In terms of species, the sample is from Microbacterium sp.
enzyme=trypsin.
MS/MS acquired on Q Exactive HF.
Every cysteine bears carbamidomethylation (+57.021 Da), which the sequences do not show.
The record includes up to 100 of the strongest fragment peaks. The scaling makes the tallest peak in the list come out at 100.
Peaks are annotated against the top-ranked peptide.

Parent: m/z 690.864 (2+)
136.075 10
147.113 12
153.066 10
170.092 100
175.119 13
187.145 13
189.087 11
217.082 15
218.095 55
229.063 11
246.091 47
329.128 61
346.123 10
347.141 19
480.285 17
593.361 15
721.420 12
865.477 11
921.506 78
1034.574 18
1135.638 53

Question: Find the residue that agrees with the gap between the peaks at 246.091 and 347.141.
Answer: Delta = 101.050; match: threonine (T) (residue mass 101.048).

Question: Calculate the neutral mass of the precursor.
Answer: (m/z − 1.00728) × 2 = 1379.713 Da.

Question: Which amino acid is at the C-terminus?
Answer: Lysine, K.

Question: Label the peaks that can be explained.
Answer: y1 +K 147.113 | y4 +GYL 480.285 | y5 +L 593.361 | y6 +Q 721.420 | y8 +AE 921.506 | y9 +I 1034.574 | y10 +T 1135.638 | b2 +NM 246.091 | b3 +T 347.141 | b2-NH3 229.063 | b3-H2O 329.128 | a2 218.095 | Y immonium 136.075

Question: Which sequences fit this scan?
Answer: NMTIAEQLGYLK, secure